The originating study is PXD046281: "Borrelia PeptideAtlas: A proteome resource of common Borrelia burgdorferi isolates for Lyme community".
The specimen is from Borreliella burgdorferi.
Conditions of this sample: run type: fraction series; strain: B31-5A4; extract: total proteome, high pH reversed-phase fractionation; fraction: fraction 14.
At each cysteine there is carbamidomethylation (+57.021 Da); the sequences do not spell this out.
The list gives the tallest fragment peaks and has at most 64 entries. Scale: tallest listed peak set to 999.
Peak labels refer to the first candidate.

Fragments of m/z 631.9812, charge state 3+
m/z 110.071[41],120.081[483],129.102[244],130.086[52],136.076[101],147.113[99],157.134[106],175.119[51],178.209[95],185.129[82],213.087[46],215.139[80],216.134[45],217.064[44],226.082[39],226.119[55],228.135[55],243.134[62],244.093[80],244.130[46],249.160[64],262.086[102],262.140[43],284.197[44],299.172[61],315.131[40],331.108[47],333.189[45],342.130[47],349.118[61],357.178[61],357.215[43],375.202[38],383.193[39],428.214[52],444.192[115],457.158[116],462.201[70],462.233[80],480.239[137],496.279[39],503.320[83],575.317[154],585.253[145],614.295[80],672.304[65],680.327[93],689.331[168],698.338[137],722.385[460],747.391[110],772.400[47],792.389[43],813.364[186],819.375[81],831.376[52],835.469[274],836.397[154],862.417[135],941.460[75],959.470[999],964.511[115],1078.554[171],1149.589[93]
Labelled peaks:
y1 +K: 147.113
y2 +D: 262.140
y4 +KL: 503.320
y6 +ED: 747.391
y7 +D: 862.417
y8 +P: 959.470
y8++: 480.239
b2 +M[+15.9949]N: 262.086
b3 +S: 349.118
b4 +I: 462.201
b6 +LN: 689.331
b7 +F: 836.397
y1-H2O: 129.102
y1-NH3: 130.086
y2-H2O: 244.130
y3-H2O: 357.215
y8-H2O: 941.460
b3-H2O: 331.108
b4-H2O: 444.192
b6-NH3: 672.304
b7-CH4SO: 772.400
b7-NH3: 819.375
internal-PD: 213.087
internal-LN: 228.135
internal-PDE: 342.130
internal-LNF: 375.202
internal-PDED: 457.158
internal-PDEDK: 585.253
internal-PDEDKL: 698.338
imm(F): 120.081
Proposed sequence: M[+15.9949]NSILNFVPDEDKLDK (99%)
Modifications: oxidation on M1 | Theoretical neutral mass: 1892.9190 Da | Error: +1.5 ppm | Explained intensity: 56% | Bond coverage: 11 of 15